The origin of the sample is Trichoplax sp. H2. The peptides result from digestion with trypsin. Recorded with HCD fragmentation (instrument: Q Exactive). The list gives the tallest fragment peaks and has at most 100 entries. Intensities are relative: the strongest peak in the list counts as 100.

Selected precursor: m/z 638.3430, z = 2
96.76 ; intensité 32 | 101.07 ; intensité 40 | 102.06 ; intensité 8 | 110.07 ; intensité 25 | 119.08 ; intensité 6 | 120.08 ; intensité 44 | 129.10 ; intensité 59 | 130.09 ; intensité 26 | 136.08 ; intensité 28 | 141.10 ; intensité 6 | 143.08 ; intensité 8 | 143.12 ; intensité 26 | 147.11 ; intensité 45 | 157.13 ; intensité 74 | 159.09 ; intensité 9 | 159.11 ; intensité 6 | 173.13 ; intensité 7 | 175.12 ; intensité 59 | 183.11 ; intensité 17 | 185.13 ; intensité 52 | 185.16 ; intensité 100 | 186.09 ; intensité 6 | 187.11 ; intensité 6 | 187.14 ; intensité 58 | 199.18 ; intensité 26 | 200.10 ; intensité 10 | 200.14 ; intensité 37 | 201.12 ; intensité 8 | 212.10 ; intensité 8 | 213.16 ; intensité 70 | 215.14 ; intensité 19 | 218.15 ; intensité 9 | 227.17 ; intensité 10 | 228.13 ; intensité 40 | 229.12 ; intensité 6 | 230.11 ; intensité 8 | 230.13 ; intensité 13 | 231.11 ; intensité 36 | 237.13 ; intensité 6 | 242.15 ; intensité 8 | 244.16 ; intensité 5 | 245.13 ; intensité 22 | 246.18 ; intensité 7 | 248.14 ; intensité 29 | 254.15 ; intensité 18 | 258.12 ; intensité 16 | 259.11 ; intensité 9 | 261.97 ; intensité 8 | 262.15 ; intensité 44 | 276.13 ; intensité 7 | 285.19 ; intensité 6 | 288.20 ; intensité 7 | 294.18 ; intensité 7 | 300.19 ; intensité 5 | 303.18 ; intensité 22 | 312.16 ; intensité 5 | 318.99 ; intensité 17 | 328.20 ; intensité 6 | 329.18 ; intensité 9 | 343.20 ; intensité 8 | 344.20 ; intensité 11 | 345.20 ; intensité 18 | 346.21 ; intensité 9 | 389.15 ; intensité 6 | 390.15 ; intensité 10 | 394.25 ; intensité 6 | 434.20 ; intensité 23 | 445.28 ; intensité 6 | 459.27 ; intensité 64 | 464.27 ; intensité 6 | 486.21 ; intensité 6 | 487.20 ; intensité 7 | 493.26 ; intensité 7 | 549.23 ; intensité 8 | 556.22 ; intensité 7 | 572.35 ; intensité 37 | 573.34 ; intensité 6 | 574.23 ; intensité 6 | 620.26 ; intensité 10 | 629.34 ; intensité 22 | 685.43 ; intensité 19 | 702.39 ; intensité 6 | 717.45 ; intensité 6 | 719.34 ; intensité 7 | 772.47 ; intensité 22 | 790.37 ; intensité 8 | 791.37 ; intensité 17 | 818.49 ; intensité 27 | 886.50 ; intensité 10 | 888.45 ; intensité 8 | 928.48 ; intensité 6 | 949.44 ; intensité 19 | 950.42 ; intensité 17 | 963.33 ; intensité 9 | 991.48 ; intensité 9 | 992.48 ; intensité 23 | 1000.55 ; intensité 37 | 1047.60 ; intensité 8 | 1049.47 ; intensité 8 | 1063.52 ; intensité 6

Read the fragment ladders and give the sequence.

At charge 2+, a precursor m/z of 638.3430 gives a neutral mass of 1274.671 Da.

y ions in order from the C-terminus, measured from water plus a proton (19.018):
y1 175.12: +156.10 = R
y2 303.18: +128.06 = Q
y? 459.27: +156.09 = a gap that may be R, or G + V (this step gives no order)
y? 572.35: +113.08 = L/I
y? 685.43: +113.08 = L/I
y? 772.47: +87.04 = S
y? 1000.55: +228.08 = a gap that may be M + P, or N + N (this step gives no order)
Subtract the last y ion from the whole peptide (MH+): 275.13 = a gap that may be F + Q, or K + M(+15.99) (this step gives no order)

Partial sequence: <275.13><228.08>SLL<156.09>QR. I and L are not distinguished.

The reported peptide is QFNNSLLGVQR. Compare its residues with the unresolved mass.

QF weighs 275.127, for the gap of 275.13.
NN weighs 228.086, for the gap of 228.08.
GV weighs 156.090, for the gap of 156.09.
Its calculated mass is 1274.673 Da, and the precursor gives 1274.671.

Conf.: confident, 99%
Peaks accounted for:
a1: 101.07
immonium F: 120.08
y1: 175.12
a2: 248.14
b2-H2O: 258.12
b2-NH3: 259.11
b2: 276.13
y2: 303.18
y4: 459.27
b4-H2O: 486.21
b4-NH3: 487.20
y5: 572.35
b5-NH3: 574.23
precursor-H2O 2+: 629.34
y6: 685.43
y7: 772.47
y9: 1000.55